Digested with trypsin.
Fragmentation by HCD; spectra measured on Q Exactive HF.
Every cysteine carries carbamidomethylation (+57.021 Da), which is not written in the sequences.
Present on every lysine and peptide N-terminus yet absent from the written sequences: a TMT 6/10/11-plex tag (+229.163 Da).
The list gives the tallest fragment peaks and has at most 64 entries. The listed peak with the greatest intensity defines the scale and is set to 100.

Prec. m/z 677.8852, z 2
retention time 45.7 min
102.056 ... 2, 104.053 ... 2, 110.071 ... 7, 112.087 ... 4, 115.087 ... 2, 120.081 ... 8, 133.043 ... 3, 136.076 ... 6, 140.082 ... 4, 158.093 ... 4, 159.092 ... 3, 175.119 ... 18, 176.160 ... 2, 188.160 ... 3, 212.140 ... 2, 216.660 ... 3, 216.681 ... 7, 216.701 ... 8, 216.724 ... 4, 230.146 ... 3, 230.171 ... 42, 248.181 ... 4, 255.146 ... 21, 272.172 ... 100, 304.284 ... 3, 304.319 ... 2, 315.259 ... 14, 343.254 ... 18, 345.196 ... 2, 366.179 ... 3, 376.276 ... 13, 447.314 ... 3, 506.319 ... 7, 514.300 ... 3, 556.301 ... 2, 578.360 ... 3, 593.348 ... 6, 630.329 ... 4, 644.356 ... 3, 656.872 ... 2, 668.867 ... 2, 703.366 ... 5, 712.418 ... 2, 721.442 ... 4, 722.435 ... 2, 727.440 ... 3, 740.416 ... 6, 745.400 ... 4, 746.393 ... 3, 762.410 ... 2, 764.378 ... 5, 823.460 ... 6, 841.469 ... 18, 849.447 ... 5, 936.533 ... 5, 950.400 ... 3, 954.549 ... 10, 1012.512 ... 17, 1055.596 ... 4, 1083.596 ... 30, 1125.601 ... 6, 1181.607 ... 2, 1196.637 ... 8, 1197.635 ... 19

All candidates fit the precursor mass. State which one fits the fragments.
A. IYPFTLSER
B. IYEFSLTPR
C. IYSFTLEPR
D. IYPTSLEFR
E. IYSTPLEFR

C, sequence IYSFTLEPR. Compare the matched b and y ions: 5 for A, 7 for B, 13 for C, 5 for D and 7 for E.

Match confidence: 0.99
Matched peaks: 272.172: y2, 230.171: cleaved tag, 1083.596: b7, 255.146: y2-NH3, 175.119: y1, 343.254: b1, 841.469: b5, 1012.512: y8, 315.259: a1, 954.549: b6, 120.081: imm(F), 506.319: b2, 136.076: imm(Y), 593.348: b3, 740.416: b4, 823.460: b5-H2O, 849.447: y7, 936.533: b6-H2O, 158.093: y1-NH3, 1055.596: a7, 112.087: imm(R-NH3), 745.400: y6-NH3, 514.300: y4, 102.056: imm(E), 762.410: y6, 668.867: prec-H2O^2